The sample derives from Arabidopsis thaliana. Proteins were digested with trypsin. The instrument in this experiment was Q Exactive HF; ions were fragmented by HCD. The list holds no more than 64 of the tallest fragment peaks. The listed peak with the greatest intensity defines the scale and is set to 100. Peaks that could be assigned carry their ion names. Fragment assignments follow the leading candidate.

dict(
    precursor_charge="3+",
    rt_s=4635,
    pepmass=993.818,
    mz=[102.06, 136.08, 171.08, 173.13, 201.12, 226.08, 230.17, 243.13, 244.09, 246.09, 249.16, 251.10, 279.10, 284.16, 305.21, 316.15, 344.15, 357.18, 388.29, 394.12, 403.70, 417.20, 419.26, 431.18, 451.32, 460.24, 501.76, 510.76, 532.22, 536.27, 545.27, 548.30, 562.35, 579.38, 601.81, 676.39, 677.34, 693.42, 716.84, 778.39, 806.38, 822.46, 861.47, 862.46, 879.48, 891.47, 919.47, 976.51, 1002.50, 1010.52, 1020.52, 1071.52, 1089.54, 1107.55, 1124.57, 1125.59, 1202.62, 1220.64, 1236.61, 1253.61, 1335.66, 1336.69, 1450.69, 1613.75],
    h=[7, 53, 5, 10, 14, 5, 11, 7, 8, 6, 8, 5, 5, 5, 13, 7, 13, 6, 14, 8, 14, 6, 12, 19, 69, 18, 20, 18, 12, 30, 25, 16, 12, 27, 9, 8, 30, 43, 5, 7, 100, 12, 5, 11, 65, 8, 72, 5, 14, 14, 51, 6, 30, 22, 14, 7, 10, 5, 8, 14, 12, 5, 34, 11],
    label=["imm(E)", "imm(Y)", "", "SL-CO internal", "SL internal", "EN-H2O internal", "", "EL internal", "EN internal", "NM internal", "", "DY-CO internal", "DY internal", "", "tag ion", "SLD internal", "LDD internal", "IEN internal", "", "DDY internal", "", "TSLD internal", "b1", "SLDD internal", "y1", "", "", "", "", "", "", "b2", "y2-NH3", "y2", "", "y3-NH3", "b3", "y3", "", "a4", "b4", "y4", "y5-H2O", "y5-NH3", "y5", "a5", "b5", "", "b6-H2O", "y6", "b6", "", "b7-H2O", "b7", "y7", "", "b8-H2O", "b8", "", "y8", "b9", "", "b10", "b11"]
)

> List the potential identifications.
#1 (tmtpro)-NEEELTSLDDYIENMGENQK(tmtpro)	99%